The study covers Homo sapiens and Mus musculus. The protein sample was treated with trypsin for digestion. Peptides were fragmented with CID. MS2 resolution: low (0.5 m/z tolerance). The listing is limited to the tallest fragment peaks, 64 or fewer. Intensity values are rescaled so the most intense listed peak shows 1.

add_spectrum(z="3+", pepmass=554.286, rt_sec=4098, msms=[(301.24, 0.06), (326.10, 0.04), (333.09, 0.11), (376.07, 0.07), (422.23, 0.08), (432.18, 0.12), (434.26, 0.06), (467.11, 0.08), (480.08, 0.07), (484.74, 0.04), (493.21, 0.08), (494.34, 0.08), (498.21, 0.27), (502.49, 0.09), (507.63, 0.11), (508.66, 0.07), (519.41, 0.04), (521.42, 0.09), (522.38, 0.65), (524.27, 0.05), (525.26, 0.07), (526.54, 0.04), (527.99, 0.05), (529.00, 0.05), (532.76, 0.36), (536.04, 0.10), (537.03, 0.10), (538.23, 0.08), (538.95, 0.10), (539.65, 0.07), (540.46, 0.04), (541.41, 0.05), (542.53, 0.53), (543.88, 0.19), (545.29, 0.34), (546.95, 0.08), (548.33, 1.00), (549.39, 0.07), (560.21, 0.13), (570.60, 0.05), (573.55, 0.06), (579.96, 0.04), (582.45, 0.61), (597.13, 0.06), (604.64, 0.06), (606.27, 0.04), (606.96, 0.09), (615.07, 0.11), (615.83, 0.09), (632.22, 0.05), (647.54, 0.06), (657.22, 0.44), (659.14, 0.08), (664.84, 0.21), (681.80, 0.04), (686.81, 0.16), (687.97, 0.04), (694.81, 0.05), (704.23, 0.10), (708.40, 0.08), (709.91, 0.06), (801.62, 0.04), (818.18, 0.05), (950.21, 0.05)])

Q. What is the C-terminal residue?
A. Arginine (R)

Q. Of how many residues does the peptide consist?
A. The peptide has 14 residues.

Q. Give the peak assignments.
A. 333.09 = y(3) +SAR | 432.18 = y(4) +V | 560.21 = y(6) +GA | 704.23 = y(8) +GS | 502.49 = y(10)++ +WN | 657.22 = b(4) | 507.63 = b(7)++ +WNG | 615.07 = b(10)++ +SGA | 664.84 = b(11)++ +V | 708.40 = b(12)++ +S | 548.33 = precursor-H2O+++

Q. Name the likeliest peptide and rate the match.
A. [+229.1629]-C[+57.0215]PAVWNGSGAVSAR
Confidence: 99%